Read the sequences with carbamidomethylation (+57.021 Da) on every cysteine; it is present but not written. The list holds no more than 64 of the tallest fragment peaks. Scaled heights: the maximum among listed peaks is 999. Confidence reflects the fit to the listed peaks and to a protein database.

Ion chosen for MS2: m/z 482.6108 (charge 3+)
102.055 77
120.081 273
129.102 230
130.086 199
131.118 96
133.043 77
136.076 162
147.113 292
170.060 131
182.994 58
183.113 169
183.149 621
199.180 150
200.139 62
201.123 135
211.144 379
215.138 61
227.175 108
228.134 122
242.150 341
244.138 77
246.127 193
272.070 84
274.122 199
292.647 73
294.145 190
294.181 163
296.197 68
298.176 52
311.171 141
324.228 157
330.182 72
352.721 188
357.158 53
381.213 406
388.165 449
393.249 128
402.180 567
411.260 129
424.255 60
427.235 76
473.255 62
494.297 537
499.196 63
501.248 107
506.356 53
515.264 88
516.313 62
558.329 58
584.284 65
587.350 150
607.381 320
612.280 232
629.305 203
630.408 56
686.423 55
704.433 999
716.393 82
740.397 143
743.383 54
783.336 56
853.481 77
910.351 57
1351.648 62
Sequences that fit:
- LQCLNIPILSFK 99%
PTMs: only the fixed ones; Matched intensity: 75%; Neutral mass: 1444.811 Da
Explained peaks:
imm. F: 120.081
y1-H2O: 129.102
y1-NH3: 130.086
imm. C(cam): 133.043
y1: 147.113
LS-H2O internal: 183.113
IP-CO internal: 183.149
IL-CO internal: 199.180
LN-CO internal: 200.139
LS internal: 201.123
IP internal: 211.144
IL internal: 227.175
LN internal: 228.134
b2: 242.150
CL-CO internal: 246.127
CL internal: 274.122
y2: 294.181
IPI internal: 324.228
y6^2: 352.721
y3: 381.213
CLN internal: 388.165
b3: 402.180
PILS internal: 411.260
y4: 494.297
CLNI internal: 501.248
b4: 515.264
PILSF internal: 558.329
y5: 607.381
b5-NH3: 612.280
b5: 629.305
y6-H2O: 686.423
y6: 704.433

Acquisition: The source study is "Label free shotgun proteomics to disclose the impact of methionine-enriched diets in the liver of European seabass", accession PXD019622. The sample was taken from Dicentrarchus labrax. Sample conditions: material: liver; time: 85 days of feeding. The proteins underwent trypsin digestion. For these measurements the instrument was Q Exactive.